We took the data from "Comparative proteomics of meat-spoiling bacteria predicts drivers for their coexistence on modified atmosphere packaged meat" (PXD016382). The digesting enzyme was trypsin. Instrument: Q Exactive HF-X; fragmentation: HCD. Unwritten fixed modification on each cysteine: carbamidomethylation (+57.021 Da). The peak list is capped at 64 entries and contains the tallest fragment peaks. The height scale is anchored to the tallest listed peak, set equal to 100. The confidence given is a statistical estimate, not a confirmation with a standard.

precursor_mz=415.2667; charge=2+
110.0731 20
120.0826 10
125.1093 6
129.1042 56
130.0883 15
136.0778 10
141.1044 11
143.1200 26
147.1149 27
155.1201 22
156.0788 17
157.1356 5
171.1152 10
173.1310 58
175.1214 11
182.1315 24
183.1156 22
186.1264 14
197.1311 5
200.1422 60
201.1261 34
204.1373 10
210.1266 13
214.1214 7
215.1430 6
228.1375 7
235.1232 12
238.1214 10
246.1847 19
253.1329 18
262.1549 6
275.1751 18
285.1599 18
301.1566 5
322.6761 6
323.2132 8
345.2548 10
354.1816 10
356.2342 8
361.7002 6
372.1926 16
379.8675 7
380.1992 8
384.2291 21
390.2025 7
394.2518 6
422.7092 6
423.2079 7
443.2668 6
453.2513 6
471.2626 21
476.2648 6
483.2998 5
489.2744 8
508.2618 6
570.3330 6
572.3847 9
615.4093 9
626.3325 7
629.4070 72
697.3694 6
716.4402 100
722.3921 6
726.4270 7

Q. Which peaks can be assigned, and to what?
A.
- y1-18, 129.1042
- y1-17, 130.0883
- y1, 147.1149
- a2, 173.1310
- b2-18, 183.1156
- b2, 201.1261
- internal GGV, 214.1214
- y2, 246.1847
- internal SGGV, 301.1566
- y3, 345.2548
- y6, 572.3847
- y7, 629.4070
- y8, 716.4402

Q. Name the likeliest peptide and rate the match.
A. {"LSGGVAVVK": "very high"}
Probably co-isolated: NIGIM[Oxidation]AHVDAGK, 3+, precursor 414.56. Ions: y2 204.1373, b2 228.1375, y3 275.1751, b3 285.1599, y4 390.2025, y5 489.2744, y6 626.3325, y7 697.3694